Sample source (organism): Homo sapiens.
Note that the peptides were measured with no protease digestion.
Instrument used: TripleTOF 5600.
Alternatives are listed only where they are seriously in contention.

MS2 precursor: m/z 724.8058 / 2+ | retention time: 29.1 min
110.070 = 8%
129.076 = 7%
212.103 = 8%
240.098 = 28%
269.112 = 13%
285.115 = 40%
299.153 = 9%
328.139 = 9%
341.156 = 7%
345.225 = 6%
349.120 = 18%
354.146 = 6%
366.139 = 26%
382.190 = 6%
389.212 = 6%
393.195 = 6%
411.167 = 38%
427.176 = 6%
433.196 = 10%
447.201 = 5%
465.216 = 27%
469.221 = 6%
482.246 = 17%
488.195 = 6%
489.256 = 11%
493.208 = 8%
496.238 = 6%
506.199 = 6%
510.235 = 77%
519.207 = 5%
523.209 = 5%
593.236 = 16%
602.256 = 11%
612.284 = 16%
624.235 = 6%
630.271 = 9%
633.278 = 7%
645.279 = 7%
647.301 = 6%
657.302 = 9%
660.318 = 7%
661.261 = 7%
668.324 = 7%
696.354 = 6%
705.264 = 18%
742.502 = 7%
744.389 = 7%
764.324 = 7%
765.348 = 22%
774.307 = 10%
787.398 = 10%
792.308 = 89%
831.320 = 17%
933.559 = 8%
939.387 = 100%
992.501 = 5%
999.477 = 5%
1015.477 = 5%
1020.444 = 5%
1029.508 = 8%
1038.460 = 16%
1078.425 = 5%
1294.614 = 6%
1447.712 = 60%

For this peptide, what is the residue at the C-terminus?
Glutamate, written E.

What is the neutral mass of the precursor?
It is 1447.597 Da, since (m/z − 1.00728) × 2 gives that value.

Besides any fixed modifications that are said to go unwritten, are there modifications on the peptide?
Yes. Mods: cyclisation to pyroglutamate on the N-terminus.

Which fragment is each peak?
* 110.07 = imm H
* 212.10 = a2
* 240.10 = b2
* 269.11 = int(MH)
* 285.12 = y2
* 411.17 = b4
* 482.25 = a5
* 493.21 = b5-NH3
* 510.24 = b5
* 602.26 = y5
* 657.30 = b6
* 705.26 = y6
* 774.31 = y7-H2O
* 792.31 = y7
* 939.39 = y8
* 1015.48 = b10-H2O
* 1020.44 = y9-H2O
* 1038.46 = y9

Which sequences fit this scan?
[-17.0265]-QQGNVFSCSVMHE, probability 99%

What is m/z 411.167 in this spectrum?
The signal at m/z 411.167 is annotated b4: the first 4 residues (QQGN), charge 1+.